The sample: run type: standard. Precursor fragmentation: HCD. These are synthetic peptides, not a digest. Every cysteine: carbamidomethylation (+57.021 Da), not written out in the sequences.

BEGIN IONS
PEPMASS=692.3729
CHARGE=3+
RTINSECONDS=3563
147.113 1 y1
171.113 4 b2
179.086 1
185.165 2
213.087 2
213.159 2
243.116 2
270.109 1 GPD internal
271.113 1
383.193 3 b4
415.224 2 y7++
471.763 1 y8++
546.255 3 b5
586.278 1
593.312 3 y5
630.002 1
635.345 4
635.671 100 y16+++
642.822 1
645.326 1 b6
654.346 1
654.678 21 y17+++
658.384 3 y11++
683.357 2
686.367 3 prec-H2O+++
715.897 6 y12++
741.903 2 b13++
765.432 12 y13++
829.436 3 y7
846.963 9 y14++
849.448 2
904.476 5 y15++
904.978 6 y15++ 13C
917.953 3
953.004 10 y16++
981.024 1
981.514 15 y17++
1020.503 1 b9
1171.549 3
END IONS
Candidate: LGPDYVDLFIIHVPFAMK
How sure: very strong
Other candidates: none
Modified residues: none | Error: +0.3 ppm | Bonds covered: 12 of 17